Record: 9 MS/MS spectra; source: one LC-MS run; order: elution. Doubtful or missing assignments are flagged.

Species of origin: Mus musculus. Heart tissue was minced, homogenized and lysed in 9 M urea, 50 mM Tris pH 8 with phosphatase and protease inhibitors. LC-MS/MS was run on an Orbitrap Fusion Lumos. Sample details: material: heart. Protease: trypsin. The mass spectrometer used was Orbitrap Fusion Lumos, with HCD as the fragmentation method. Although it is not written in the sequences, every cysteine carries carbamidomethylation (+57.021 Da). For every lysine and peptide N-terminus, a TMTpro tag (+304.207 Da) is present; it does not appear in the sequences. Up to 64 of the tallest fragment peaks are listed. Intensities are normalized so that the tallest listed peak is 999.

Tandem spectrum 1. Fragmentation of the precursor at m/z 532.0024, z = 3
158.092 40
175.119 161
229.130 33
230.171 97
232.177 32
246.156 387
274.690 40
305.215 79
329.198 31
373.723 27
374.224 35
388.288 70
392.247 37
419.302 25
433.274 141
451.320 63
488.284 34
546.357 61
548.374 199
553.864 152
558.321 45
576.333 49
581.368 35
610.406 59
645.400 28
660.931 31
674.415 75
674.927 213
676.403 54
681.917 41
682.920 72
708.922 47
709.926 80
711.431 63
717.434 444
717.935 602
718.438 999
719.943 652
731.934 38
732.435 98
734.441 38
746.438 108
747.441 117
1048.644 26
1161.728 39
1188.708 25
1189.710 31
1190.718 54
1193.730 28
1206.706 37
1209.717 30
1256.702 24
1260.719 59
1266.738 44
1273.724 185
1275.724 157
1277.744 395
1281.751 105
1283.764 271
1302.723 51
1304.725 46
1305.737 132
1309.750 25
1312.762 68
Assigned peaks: {"175.119": "y1 +R", "246.156": "y2 +A", "488.284": "y4 +LE", "1048.644": "y6 +QK", "1161.728": "y7 +I", "581.368": "y7++", "433.274": "b1 +Q", "546.357": "b2 +I", "674.415": "b3 +Q", "553.864": "b4++ +K", "610.406": "b5++ +L", "674.927": "b6++ +E", "158.092": "y1-NH3", "229.130": "y2-NH3", "305.215": "tag ion"}
Call: QIQKLEAR - 0.50 or QLQKLEAR - 0.50
I/L variants: identical fragment masses.

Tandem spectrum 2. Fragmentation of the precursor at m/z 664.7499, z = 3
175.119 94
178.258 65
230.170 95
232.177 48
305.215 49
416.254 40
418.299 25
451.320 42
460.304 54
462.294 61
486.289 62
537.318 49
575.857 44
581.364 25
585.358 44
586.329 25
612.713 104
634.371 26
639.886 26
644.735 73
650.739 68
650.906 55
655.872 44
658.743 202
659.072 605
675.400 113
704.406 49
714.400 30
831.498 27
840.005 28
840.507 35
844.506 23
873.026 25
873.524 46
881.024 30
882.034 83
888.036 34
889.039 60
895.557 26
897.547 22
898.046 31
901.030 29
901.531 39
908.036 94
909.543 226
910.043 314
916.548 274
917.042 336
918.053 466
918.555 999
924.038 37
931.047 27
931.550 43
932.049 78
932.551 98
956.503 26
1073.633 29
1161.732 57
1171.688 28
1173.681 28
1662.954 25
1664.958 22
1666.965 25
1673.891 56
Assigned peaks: {"175.119": "y1 +R", "460.304": "y5++", "1161.732": "y7 +LE", "581.364": "y7++", "675.400": "b4", "831.498": "b5 +R", "416.254": "b5++", "1073.633": "b7 +LE", "537.318": "b7++", "650.906": "y8-NH3++", "658.743": "precursor-H2O+++", "659.072": "precursor-NH3+++", "305.215": "tag ion"}
Call: GVVDRLEVVNKR - 0.90

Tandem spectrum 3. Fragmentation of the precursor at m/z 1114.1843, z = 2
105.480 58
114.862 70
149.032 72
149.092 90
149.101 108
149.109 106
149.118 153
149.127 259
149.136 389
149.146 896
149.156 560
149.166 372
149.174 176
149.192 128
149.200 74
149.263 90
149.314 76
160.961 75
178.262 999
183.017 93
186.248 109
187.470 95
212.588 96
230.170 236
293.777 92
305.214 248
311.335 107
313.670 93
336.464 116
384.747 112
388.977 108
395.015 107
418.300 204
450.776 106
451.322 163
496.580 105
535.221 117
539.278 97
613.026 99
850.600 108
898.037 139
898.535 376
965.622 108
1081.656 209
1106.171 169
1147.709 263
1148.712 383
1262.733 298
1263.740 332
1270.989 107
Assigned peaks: {"451.322": "y1 +K", "1147.709": "y7", "1262.733": "y8 +D", "418.300": "b1 +L", "850.600": "b2 +K", "965.622": "b3 +D", "305.214": "tag ion", "1263.740": "y8 M+1"}
Call: LKDDEVAQLRK - 0.90

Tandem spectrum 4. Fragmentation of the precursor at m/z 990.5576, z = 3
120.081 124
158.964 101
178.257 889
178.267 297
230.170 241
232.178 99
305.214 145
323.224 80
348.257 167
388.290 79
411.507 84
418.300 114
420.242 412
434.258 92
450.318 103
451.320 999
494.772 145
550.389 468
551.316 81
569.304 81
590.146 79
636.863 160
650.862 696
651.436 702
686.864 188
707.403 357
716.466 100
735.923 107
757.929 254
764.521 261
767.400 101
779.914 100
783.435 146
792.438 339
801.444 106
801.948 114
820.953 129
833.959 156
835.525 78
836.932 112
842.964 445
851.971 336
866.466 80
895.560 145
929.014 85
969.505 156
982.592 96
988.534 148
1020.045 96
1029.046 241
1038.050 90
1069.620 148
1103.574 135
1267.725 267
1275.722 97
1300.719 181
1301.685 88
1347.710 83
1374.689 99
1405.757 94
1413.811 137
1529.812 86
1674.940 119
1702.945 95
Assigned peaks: {"451.320": "y1 +K", "550.389": "y2 +V", "651.436": "y3 +T", "764.521": "y4 +L", "895.560": "y5 +M", "982.592": "y6 +S", "1069.620": "y7 +S", "1267.725": "y9 +PT", "420.242": "b1 +D", "988.534": "b6", "494.772": "b6++", "551.316": "b7++ +I", "1300.719": "b9 +AQ", "650.862": "b9++", "1413.811": "b10 +I", "707.403": "b10++", "757.929": "b11++ +T", "801.444": "b12++ +S", "851.971": "b13++ +T", "1038.050": "b17++", "1103.574": "b18++ +M", "792.438": "b12-H2O++", "842.964": "b13-H2O++", "1029.046": "b17-H2O++", "305.214": "tag ion", "801.948": "b12++ M+1"}
Call: DIRPSDIAQITSTPTSSMLTVK - 0.99

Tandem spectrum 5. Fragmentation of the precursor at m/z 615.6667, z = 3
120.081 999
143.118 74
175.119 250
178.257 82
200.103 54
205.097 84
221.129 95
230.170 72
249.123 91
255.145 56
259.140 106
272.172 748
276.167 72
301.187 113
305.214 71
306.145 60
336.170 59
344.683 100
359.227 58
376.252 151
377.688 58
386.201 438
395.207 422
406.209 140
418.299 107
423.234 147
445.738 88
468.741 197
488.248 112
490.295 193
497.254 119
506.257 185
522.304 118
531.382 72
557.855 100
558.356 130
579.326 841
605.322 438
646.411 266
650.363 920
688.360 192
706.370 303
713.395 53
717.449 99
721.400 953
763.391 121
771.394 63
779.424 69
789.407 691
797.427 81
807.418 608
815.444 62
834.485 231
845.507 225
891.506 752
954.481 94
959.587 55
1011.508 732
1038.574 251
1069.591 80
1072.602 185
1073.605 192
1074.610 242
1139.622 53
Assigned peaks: {"175.119": "y1 +R", "276.167": "y2 +T", "423.234": "y3 +F", "522.304": "y4 +V", "579.326": "y5 +G", "650.363": "y6 +A", "721.400": "y7 +A", "834.485": "y8 +L", "891.506": "y9 +G", "1038.574": "y10 +F", "1139.622": "y11 +T", "376.252": "b1 +A", "490.295": "b2 +N", "605.322": "b3 +D", "706.370": "b4 +T", "807.418": "b5 +T", "954.481": "b6 +F", "1011.508": "b7 +G", "259.140": "y2-NH3", "406.209": "y3-NH3", "688.360": "b4-H2O", "789.407": "b5-H2O", "779.424": "a5", "200.103": "int(AAG)", "205.097": "int(FG)", "221.129": "int(TF-CO)", "249.123": "int(TF)", "306.145": "int(TFG)", "120.081": "imm. F", "305.214": "tag ion"}
Call: ANDTTFGLAAGVFTR - 0.99
Further peaks fit a co-eluting peptide: LLDAQLATGGIVDPR, 3+, precursor 615.03. Ions: y2 272.172, b2 531.382, b3 646.411, y7 713.395, b4 717.449, b5 845.507

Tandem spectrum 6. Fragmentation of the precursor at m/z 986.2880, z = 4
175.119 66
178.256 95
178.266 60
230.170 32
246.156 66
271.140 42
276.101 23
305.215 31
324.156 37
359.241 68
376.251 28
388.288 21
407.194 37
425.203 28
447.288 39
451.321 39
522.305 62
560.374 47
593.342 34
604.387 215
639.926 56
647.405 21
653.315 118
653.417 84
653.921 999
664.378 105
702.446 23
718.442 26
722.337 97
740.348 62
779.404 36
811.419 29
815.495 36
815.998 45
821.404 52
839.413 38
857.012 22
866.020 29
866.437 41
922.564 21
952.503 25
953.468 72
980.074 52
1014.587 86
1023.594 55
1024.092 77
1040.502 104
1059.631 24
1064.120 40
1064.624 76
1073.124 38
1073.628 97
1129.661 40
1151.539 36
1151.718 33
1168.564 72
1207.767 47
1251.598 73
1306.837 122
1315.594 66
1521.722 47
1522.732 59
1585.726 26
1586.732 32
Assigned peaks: {"175.119": "y1 +R", "246.156": "y2 +A", "359.241": "y3 +L", "522.305": "y4 +Y", "593.342": "y5 +A", "664.378": "y6 +A", "779.404": "y7 +D", "866.437": "y8 +S", "953.468": "y9 +S", "1040.502": "y10 +S", "1168.564": "y11 +Q", "1315.594": "y12 +M[Oxidation]", "1585.726": "y15 +GNV", "376.251": "b1 +A", "447.288": "b2 +A", "560.374": "b3 +L", "647.405": "b4 +S", "718.442": "b5 +A", "1207.767": "b7 +GK", "604.387": "b7++", "1306.837": "b8 +V", "653.921": "b8++", "702.446": "b9++ +P", "815.495": "b11++ +PE", "866.020": "b12++ +T", "922.564": "b13++ +I", "980.074": "b14++ +D", "1023.594": "b15++ +S", "1073.124": "b16++ +V", "1129.661": "b17++ +I", "1151.539": "y11-NH3", "1251.598": "y12-CH4SO", "1521.722": "y15-CH4SO", "857.012": "b12-H2O++", "1014.587": "b15-H2O++", "1064.120": "b16-H2O++", "271.140": "int(VGN)", "276.101": "int(M[Oxidation]Q)", "324.156": "int(PPE)", "425.203": "int(PPET)", "653.315": "int(PPETID)", "305.215": "tag ion", "815.998": "b11++ M+1", "1024.092": "b15++ M+1", "1064.624": "b16-H2O++ M+1", "1522.732": "y15-CH4SO M+1", "1586.732": "y15 M+1"}
Call: AALSAGKVPPETIDSVIVGNVM[Oxidation]QSSSDAAYLAR - 0.99

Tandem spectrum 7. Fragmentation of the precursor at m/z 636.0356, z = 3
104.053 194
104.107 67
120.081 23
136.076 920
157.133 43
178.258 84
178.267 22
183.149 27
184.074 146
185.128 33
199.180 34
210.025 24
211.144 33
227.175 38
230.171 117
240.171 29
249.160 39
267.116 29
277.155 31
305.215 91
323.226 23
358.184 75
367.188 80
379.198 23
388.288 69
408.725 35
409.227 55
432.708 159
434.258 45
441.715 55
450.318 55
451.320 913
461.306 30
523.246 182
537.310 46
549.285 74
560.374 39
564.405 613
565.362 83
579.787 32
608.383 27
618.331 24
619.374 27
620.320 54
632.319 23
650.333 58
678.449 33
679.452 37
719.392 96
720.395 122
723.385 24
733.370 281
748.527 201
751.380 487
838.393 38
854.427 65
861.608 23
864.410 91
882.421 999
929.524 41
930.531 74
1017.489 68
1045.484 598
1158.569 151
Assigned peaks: {"451.320": "y1 +K", "564.405": "y2 +L", "748.527": "y4 +LA", "861.608": "y5 +L", "434.258": "b1 +E", "549.285": "b2 +D", "650.333": "b3 +T", "751.380": "b4 +T", "882.421": "b5 +M", "1045.484": "b6 +Y", "1158.569": "b7 +L", "632.319": "b3-H2O", "733.370": "b4-H2O", "864.410": "b5-H2O", "723.385": "a4", "854.427": "a5", "1017.489": "a6", "157.133": "int(LA-CO)", "185.128": "int(LA)", "199.180": "int(LL-CO)", "227.175": "int(LL)", "249.160": "int(YL-CO)", "277.155": "int(YL)", "104.053": "imm. M", "136.076": "imm. Y", "305.215": "tag ion"}
Call: EDTTMYLLALK - 0.99

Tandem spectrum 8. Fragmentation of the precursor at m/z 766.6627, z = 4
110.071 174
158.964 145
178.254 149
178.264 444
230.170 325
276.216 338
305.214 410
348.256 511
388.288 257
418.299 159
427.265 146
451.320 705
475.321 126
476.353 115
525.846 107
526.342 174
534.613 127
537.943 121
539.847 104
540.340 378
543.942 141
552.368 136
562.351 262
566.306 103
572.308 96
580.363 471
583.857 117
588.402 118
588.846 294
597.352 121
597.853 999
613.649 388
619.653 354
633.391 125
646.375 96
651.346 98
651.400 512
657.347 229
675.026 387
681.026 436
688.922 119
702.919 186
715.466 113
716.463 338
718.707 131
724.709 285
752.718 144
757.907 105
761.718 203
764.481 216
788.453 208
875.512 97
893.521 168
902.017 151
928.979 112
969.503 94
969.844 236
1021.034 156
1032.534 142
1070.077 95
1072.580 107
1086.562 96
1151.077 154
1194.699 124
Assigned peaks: {"1032.534": "y15++", "475.321": "b2 +AV", "588.402": "b3 +I", "716.463": "b4 +Q", "427.265": "b5++ +H", "348.256": "a1", "110.071": "imm. H", "305.214": "tag ion"}
Call: AVIQHFQEKVESLEQEAANER - 0.55

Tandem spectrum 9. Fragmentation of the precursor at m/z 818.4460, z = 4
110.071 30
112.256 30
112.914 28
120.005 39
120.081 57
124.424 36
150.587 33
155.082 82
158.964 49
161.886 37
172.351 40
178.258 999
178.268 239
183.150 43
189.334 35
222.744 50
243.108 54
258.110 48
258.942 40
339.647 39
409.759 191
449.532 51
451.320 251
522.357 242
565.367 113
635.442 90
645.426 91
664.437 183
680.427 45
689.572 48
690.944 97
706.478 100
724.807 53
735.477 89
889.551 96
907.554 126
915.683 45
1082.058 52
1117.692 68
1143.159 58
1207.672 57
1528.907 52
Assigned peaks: {"451.320": "y1 +K", "522.357": "y2 +A", "635.442": "y3 +L", "706.478": "y4 +A", "565.367": "b2 +LF", "664.437": "b3 +V", "735.477": "b4 +A", "907.554": "b6 +TA", "1117.692": "b8 +PL", "1207.672": "y8-NH3", "889.551": "b6-H2O", "120.081": "imm. F"}
Call: LFVATAPLPEETEACLFNQEALAK - 0.90